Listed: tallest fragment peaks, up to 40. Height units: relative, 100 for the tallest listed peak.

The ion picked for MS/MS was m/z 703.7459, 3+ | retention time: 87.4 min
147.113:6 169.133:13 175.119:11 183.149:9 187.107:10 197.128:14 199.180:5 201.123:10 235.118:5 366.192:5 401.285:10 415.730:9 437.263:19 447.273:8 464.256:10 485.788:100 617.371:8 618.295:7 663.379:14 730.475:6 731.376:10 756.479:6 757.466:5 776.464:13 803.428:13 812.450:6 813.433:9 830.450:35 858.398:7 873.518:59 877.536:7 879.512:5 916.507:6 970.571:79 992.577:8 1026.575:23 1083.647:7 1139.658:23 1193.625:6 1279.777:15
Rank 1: NPATPHIVPVLPPLFDLLR
Confidence: 99%
Modifications: none; Elemental formula: C101H161N25O24; Mass error: +0.6 ppm; Matched intensity: 81%; Bonds covered: 11 of 18; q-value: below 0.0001; From protein: Importin N-terminal domain-containing protein (A0A7M7LQG1); Location: 765-783; Order not shown by the fragments: N1-H6, F15-D16
What each peak is: 175.119 [y1] | 401.285 [y3] | 663.379 [y5] | 776.464 [y6] | 873.518 [y7] | 437.263 [y7²⁺] | 970.571 [y8] | 485.788 [y8²⁺] | 1083.647 [y9] | 1279.777 [y11] | 618.295 [b6] | 731.376 [b7] | 366.192 [b7²⁺] | 830.450 [b8] | 415.730 [b8²⁺] | 464.256 [b9²⁺] | 1026.575 [b10] | 1139.658 [b11] | 812.450 [b8-H2O] | 813.433 [b8-NH3] | 169.133 [internal VP-CO] | 197.128 [internal VP] | 235.118 [internal PH] | 447.273 [internal PHIV]

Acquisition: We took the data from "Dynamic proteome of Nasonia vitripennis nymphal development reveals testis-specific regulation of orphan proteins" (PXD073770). Derived from Nasonia vitripennis. Proteolysis: trypsin. The instrument was Q Exactive HF.